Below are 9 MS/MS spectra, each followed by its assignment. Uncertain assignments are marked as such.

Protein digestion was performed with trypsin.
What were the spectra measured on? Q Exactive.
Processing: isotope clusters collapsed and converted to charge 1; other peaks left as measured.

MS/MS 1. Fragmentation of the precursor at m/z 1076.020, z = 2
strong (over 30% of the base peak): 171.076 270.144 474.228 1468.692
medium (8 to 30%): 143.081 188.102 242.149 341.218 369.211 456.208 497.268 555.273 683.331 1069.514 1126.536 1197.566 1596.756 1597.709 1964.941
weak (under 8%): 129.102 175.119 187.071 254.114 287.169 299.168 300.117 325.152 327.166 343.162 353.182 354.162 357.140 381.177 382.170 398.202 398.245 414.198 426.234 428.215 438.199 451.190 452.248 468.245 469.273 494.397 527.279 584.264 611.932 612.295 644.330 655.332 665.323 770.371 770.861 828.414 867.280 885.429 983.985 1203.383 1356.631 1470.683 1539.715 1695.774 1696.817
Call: unassigned

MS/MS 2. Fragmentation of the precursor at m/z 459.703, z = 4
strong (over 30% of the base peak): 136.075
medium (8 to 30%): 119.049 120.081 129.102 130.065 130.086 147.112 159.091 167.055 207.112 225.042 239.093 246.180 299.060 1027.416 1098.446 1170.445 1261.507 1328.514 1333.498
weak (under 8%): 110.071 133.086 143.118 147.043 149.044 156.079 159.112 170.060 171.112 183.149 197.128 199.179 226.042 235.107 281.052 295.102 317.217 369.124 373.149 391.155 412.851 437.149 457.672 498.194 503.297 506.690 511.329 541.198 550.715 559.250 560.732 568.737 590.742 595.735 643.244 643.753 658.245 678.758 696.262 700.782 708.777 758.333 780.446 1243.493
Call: YASSYFGQLYDWAVK with a calcium ion in place of two protons (+37.947 Da); the site is not settled - tentative, 40%
What each peak is: 147.112 (y1); 246.180 (y2); 317.217 (y3); 159.112 (y3++); 503.297 (y4); 559.250 (y9++); 235.107 (b2); 1333.498 (b11); 129.102 (y1-H2O); 130.086 (y1-NH3); 391.155 (b4-H2O); 207.112 (a2); 143.118 (int(AV-CO)); 171.112 (int(AV)); 120.081 (immonium F); 136.075 (immonium Y); 159.091 (immonium W)

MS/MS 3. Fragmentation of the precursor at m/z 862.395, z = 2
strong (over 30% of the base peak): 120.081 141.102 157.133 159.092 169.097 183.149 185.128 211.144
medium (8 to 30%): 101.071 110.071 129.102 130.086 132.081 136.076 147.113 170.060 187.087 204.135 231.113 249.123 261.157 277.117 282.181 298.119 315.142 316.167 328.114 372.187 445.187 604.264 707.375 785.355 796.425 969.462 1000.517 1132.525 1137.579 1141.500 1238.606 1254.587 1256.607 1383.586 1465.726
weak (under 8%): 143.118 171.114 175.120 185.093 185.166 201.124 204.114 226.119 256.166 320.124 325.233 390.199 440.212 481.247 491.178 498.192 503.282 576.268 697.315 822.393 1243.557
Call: EFWQYFDGFIENK with an M+1 precursor - firm, 99%
Cleavages seen: 9 of 12
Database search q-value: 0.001
What each peak is: 147.113 (y1); 261.157 (y2); 390.199 (y3); 503.282 (y4); 707.375 (y6); 822.393 (y7); 969.462 (y8); 1132.525 (y9); 277.117 (b2); 129.102 (y1-H2O); 130.086 (y1-NH3); 372.187 (y3-H2O); 1243.557 (y10-NH3); 445.187 (b3-H2O); 249.123 (a2); 320.124 (int(FDG)); 101.071 (immonium Q); 120.081 (immonium F); 136.076 (immonium Y); 159.092 (immonium W)

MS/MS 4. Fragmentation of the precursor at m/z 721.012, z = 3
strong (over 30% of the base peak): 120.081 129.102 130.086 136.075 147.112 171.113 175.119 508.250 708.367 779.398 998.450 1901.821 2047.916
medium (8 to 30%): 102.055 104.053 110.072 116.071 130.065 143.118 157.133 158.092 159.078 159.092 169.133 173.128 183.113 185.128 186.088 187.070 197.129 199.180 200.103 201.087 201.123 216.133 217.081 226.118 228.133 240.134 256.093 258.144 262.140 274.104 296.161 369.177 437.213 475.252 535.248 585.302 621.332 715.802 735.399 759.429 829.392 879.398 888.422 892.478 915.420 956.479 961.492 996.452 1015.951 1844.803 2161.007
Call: LGSEVVVFEAMPEFLAAADK and a calcium ion in place of two protons (+37.947 Da), position not fixed by the fragments - tentative, 40%
What each peak is: 147.112 (y1); 262.140 (y2); 475.252 (y5); 735.399 (y7); 961.492 (y9); 2047.916 (y19); 171.113 (b2); 258.144 (b3); 998.450 (b9); 129.102 (y1-H2O); 130.086 (y1-NH3); 1015.951 (y19-NH3++); 240.134 (b3-H2O); 369.177 (b4-H2O); 143.118 (a2); 2161.007 (prec); 256.093 (int(GSE-H2O)); 274.104 (int(GSE)); 102.055 (immonium E); 104.053 (immonium M); 120.081 (immonium F)

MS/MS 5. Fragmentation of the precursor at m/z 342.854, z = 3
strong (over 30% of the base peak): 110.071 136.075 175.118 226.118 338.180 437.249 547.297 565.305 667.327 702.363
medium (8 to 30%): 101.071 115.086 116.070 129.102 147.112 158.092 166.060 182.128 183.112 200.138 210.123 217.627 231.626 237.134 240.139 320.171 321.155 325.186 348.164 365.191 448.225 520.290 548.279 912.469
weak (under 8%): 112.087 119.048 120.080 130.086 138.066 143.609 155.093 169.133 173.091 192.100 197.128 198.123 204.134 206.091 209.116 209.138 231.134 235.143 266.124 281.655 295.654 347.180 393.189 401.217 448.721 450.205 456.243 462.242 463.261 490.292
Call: PQVHQVYR - firm, 99%
Cleavages seen: 6 of 7
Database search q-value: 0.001
What each peak is: 175.118 (y1); 338.180 (y2); 437.249 (y3); 565.305 (y4); 702.363 (y5); 401.217 (y6++); 226.118 (b2); 325.186 (b3); 462.242 (b4); 231.626 (b4++); 295.654 (b5++); 158.092 (y1-NH3); 320.171 (y2-H2O); 321.155 (y2-NH3); 547.297 (y4-H2O); 548.279 (y4-NH3); 912.469 (y7-NH3); 198.123 (a2); 209.138 (int(VH-CO)); 237.134 (int(VH)); 266.124 (int(HQ)); 365.191 (int(QVH)); 101.071 (immonium Q); 110.071 (immonium H); 112.087 (immonium R-NH3); 136.075 (immonium Y)

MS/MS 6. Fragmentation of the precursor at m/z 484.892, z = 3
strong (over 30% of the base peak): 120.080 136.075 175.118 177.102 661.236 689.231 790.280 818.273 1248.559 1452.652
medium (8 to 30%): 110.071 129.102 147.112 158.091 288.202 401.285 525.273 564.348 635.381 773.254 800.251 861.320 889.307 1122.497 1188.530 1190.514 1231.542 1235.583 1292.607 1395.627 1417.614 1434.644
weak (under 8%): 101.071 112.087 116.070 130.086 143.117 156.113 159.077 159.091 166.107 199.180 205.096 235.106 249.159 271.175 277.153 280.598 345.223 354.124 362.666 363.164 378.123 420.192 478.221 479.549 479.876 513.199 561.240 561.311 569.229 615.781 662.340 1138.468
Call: GFGNFQEAYLIR with a calcium ion in place of two protons (+37.947 Da); the site is not settled - good, 90%
What each peak is: 175.118 (y1); 288.202 (y2); 401.285 (y3); 564.348 (y4); 635.381 (y5); 1248.559 (y10); 1395.627 (y11); 205.096 (b2); 818.273 (b7); 889.307 (b8); 158.091 (y1-NH3); 271.175 (y2-NH3); 1231.542 (y10-NH3); 615.781 (y10-H2O++); 177.102 (a2); 790.280 (a7); 861.320 (a8); 1452.652 (prec); 235.106 (int(AY)); 249.159 (int(YL-CO)); 277.153 (int(YL)); 101.071 (immonium Q); 112.087 (immonium R-NH3); 120.080 (immonium F); 136.075 (immonium Y)

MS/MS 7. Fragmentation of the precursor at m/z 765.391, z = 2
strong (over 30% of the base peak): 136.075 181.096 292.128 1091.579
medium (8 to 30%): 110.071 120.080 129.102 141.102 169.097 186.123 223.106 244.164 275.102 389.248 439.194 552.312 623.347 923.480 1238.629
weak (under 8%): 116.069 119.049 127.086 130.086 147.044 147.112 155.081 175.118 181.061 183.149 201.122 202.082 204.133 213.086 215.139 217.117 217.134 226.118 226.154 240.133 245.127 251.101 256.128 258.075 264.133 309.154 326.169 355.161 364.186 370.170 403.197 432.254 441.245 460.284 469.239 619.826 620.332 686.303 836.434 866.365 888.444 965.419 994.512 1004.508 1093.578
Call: YQFPASNVYAK[Carbamidomethyl]GK - good, 90%
Cleavages seen: 9 of 12
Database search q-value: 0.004
What each peak is: 147.112 (y1); 204.133 (y2); 389.248 (y3); 460.284 (y4); 623.347 (y5); 923.480 (y8); 994.512 (y9); 1091.579 (y10); 1238.629 (y11); 619.826 (y11++); 292.128 (b2); 439.194 (b3); 129.102 (y1-H2O); 130.086 (y1-NH3); 186.123 (y2-H2O); 275.102 (b2-NH3); 264.133 (a2); 141.102 (int(PA-CO)); 169.097 (int(PA)); 202.082 (int(SN)); 217.134 (int(FP-CO)); 245.127 (int(FP)); 256.128 (int(PAS)); 370.170 (int(PASN)); 403.197 (int(FPAS)); 469.239 (int(PASNV)); 120.080 (immonium F); 136.075 (immonium Y); 620.332 (y11++ isotope)

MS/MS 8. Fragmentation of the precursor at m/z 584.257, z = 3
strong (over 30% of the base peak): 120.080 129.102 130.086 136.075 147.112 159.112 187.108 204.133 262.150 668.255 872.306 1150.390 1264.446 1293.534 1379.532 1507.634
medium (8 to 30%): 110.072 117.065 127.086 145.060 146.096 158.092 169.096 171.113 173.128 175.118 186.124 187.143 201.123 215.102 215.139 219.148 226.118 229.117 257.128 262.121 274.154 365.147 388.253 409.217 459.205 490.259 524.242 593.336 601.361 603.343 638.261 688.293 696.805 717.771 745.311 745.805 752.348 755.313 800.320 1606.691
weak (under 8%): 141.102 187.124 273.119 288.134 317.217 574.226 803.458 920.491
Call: GSVDVFNDYDNVALGK + a calcium ion in place of two protons (+37.947 Da) (site open) - good, 90%
What each peak is: 147.112 (y1); 204.133 (y2); 317.217 (y3); 159.112 (y3++); 388.253 (y4); 601.361 (y6); 459.205 (y8++); 1293.534 (y11); 696.805 (y12++); 1507.634 (y13); 1606.691 (y14); 145.060 (b2); 1150.390 (b10); 1264.446 (b11); 129.102 (y1-H2O); 130.086 (y1-NH3); 186.124 (y2-H2O); 187.108 (y2-NH3); 638.261 (y11-H2O++); 688.293 (y12-NH3++); 745.311 (y13-H2O++); 745.805 (y13-NH3++); 226.118 (b3-H2O); 117.065 (a2); 171.113 (int(VA)); 215.102 (int(VD)); 120.080 (immonium F); 136.075 (immonium Y)

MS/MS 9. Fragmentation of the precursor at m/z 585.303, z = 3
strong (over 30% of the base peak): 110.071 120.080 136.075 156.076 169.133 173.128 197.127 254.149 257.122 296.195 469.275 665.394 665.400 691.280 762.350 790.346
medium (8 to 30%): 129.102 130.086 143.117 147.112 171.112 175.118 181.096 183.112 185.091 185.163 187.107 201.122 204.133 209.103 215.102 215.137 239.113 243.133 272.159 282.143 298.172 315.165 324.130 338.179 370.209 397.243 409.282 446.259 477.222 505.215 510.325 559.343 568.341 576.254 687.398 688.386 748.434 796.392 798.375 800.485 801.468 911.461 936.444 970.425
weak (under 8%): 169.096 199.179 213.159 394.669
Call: YGFHADVPTTPVVITH - firm, 99%
Cleavages seen: 10 of 15
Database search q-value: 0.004
Cleavage: one end was not made by the enzyme
What each peak is: 156.076 (y1); 257.122 (y2); 370.209 (y3); 469.275 (y4); 568.341 (y5); 665.400 (y6); 505.215 (b4); 576.254 (b5); 691.280 (b6); 790.346 (b7); 239.113 (y2-H2O); 748.434 (y7-H2O); 970.425 (b9-H2O); 477.222 (a4); 762.350 (a7); 169.133 (int(VP-CO)); 185.163 (int(VI-CO)); 187.107 (int(DV-CO)); 197.127 (int(VP)); 209.103 (int(HA)); 213.159 (int(VI)); 215.102 (int(DV)); 215.137 (int(IT)); 296.195 (int(PVV)); 298.172 (int(VPT)); 324.130 (int(HAD)); 397.243 (int(TPVV)); 409.282 (int(PVVI)); 510.325 (int(PVVIT)); 110.071 (immonium H); 120.080 (immonium F); 136.075 (immonium Y)